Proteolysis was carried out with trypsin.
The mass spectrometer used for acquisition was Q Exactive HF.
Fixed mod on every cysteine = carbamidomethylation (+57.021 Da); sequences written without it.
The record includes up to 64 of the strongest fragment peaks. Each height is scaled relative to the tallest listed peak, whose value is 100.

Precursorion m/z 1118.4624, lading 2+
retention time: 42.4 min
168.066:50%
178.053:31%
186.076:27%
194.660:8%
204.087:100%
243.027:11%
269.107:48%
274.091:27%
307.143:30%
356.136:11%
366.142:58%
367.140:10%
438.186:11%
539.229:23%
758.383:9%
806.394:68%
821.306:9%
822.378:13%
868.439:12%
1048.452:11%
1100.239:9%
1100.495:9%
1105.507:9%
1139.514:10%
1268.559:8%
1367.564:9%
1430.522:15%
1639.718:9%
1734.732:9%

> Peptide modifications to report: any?
Modified: yes (oxidation on M4 and oxidation on M8).

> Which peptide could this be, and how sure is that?
MHSM(ox)NGFM(ox)YGNQPGLTMCK (near certain)

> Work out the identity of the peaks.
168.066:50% [unknown]
178.053:31% [unknown]
186.076:27% [unknown]
194.660:8% [unknown]
204.087:100% [unknown]
243.027:11% [unknown]
269.107:48% [b2]
274.091:27% [unknown]
307.143:30% [y2]
356.136:11% [b3]
366.142:58% [unknown]
367.140:10% [unknown]
438.186:11% [y3]
539.229:23% [y4]
758.383:9% [unknown]
806.394:68% [y7]
821.306:9% [b7]
822.378:13% [unknown]
868.439:12% [unknown]
1048.452:11% [unknown]
1100.239:9% [unknown]
1100.495:9% [unknown]
1105.507:9% [y10]
1139.514:10% [unknown]
1268.559:8% [y11]
1367.564:9% [unknown]
1430.522:15% [b12]
1639.718:9% [unknown]
1734.732:9% [b16-CH4SO]

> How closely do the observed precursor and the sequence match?
We calculate m/z 1118.4593, so the error is +2.8 ppm.

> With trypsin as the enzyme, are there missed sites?
There are none.